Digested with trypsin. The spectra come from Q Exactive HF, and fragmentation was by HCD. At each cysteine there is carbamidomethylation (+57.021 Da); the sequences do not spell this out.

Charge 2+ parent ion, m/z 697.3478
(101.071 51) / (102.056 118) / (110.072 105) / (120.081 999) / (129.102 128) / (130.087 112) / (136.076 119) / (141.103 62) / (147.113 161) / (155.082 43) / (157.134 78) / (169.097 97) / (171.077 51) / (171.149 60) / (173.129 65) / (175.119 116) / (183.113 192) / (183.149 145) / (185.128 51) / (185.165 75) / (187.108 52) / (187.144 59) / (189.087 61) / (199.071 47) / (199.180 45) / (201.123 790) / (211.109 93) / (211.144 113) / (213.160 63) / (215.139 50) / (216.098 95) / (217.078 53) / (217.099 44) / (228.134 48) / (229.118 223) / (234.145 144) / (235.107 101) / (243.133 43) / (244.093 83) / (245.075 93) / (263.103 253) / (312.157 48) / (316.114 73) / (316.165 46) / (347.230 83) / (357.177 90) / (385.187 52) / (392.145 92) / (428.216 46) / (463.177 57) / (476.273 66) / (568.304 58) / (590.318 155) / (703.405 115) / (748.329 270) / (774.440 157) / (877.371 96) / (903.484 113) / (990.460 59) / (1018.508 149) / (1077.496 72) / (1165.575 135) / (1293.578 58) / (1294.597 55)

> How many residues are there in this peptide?
It contains 12 residues.

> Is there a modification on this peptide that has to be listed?
No.

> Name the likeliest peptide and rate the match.
EVFDEAINELSK
Estimated probability: 99%

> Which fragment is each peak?
F immonium = 120.081 | a2+ = 201.123 | internal-FD = 263.103 | b2+ = 229.118 | y1+ = 147.113 | y7+ = 774.440 | y5+ = 590.318 | y9+ = 1018.508 | y2+ = 234.145 | y10+ = 1165.575 | y1-H2O+ = 129.102 | a1+ = 102.056 | y6+ = 703.405 | y8+ = 903.484 | y1-NH3+ = 130.087 | internal-FD-CO = 235.107 | internal-NE-CO = 216.098 | b2-H2O+ = 211.109 | internal-FDE = 392.145 | internal-INE = 357.177 | y3+ = 347.230 | internal-NE = 244.093 | internal-AI-CO = 157.134 | internal-DEA = 316.114 | y4+ = 476.273 | internal-AI = 185.128 | internal-EL-CO = 215.139 | internal-IN = 228.134 | internal-EAIN = 428.216 | internal-EL = 243.133

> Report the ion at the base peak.
Ion: F immonium. m/z: 120.081. Corresponds to the immonium ion of phenylalanine.